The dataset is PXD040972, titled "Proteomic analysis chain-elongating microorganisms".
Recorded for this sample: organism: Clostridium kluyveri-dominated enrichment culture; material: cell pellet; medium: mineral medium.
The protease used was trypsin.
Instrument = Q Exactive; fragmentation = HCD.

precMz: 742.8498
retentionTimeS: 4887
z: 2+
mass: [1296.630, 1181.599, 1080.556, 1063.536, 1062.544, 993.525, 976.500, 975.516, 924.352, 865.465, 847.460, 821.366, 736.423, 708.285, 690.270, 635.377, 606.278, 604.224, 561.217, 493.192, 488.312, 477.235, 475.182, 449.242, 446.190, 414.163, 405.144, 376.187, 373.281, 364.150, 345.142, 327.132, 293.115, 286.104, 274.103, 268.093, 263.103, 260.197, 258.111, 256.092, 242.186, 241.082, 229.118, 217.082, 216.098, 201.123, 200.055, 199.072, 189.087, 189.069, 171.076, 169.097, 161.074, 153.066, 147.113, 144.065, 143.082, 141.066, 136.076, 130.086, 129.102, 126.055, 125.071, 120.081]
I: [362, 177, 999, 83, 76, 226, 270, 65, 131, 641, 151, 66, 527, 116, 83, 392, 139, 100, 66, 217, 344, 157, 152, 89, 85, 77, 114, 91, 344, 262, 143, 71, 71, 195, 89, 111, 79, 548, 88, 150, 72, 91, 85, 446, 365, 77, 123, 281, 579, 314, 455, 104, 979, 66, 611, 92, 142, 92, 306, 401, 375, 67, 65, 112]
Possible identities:
#1 GMN(+0.98)TSQETFDIIK [99%]
Mods: deamidation on N3 | Molecular formula: C63H101N15O24S | Monoisotopic mass: 1483.6865 Da | Error: -1.0 ppm | Explained intensity: 80% | Backbone bonds with an ion: 11 of 12
Assigned peaks: 120.081: immonium F, 129.102: y1-H2O, 130.086: y1-NH3, 147.113: y1, 161.074: a2, 171.076: int. TS-H2O, 189.069: b2, 189.087: int. TS, 199.072: int. N(+0.98)T-H2O, 201.123: int. DI-CO, 216.098: int. SQ, 217.082: int. N(+0.98)T, 229.118: int. DI, 242.186: y2-H2O, 260.197: y2, 263.103: int. FD, 327.132: int. SQE-H2O, 345.142: int. SQE, 364.150: int. TFD, 373.281: y3, 376.187: int. FDI, 405.144: b4, 446.190: int. TSQE, 477.235: int. TFDI, 488.312: y4, 493.192: int. ETFD, 635.377: y5, 736.423: y6, 847.460: y7-H2O, 865.465: y7, 975.516: y8-H2O, 976.500: y8-NH3, 993.525: y8, 1062.544: y9-H2O, 1063.536: y9-NH3, 1080.556: y9, 1181.599: y10, 1296.630: y11